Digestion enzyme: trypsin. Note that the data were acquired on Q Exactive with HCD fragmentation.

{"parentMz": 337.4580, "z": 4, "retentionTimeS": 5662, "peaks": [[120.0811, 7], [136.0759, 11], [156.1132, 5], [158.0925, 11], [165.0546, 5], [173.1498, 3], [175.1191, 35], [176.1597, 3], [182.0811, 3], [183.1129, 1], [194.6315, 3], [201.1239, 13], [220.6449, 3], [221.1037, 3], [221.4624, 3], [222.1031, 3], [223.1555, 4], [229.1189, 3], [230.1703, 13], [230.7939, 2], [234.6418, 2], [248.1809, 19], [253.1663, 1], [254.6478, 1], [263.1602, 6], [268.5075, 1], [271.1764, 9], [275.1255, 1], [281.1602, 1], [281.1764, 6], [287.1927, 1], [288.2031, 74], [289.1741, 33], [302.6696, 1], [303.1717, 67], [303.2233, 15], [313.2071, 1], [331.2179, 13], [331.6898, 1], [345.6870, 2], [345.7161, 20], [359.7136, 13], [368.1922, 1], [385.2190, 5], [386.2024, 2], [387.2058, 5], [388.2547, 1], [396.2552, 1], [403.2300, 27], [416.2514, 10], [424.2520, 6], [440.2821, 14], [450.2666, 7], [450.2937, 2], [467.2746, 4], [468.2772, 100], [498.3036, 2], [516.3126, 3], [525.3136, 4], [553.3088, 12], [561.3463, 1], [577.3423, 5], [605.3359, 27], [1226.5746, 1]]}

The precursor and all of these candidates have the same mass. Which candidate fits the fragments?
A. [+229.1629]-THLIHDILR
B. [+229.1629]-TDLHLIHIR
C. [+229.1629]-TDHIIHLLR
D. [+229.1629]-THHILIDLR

D

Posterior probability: 99%
Ions assigned:
y1-NH3 158.0925
y1 175.1191
internal ID-CO 201.1239
internal ID 229.1189
cleaved tag 230.1703
b2++ 234.6418
y2-NH3 271.1764
internal HH 275.1255
y2 288.2031
b3++ 303.1717
a1 303.2233
b1 331.2179
b4++ 359.7136
y3-H2O 385.2190
y3-NH3 386.2024
y3 403.2300
b5++ 416.2514
b2-H2O 450.2666
b2 468.2772
y4-H2O 498.3036
y4 516.3126
a3 577.3423
b3 605.3359